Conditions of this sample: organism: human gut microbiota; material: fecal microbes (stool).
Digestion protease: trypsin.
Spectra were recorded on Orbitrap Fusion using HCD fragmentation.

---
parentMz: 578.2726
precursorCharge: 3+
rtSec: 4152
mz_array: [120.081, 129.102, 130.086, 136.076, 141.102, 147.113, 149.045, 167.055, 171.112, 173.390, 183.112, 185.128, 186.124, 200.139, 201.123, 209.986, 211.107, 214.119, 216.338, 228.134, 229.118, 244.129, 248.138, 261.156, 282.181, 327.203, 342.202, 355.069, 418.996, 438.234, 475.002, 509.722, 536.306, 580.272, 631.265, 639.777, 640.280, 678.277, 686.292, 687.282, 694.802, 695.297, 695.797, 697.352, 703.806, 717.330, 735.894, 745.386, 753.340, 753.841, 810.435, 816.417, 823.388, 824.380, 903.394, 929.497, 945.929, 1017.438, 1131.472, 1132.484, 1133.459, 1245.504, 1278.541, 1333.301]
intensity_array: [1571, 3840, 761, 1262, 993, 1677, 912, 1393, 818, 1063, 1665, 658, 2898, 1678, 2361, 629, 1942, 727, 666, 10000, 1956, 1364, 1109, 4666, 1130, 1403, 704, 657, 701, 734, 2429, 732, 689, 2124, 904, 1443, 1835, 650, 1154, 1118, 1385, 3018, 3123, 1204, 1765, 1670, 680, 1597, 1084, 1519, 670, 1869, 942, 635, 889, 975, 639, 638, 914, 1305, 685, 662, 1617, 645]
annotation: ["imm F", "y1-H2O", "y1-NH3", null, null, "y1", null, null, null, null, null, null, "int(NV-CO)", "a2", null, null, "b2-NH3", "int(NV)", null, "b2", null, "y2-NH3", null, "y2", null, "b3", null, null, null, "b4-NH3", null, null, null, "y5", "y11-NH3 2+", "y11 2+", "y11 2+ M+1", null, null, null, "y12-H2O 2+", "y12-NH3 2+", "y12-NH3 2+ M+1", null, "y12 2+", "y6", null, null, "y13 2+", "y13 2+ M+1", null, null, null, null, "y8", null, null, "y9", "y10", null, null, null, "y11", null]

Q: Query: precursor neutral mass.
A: A neutral mass of 1731.796 Da follows from (m/z − 1.00728) × 3.

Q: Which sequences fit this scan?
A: INVQFNNGEHGFDNK
Posterior probability: 99%
Not ruled out: none